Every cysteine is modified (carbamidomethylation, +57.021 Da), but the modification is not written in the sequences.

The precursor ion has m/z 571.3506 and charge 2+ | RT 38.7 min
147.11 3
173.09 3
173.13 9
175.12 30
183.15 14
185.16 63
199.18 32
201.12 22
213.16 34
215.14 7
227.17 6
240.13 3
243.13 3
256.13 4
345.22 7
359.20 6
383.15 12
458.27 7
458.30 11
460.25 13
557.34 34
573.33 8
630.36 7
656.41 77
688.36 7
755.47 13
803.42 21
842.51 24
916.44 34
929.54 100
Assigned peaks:
175.12	y1
359.20	y3
458.27	y4
557.34	y5
656.41	y6
755.47	y7
842.51	y8
929.54	y9
213.16	b2
185.16	a2
173.13	internal-LS-CO
201.12	internal-LS
Leading candidate: VLSSVVVVSPR (firm)
PTMs: none
Elemental formula: C51H92N14O15
Error: -0.0 ppm
Explained intensity: 68%
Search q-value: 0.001
Observed mass: 1140.687 Da
Order taken from the database: V1-L2, S9-P10

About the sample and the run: Protease: trypsin. What were the spectra measured on? Q Exactive HF.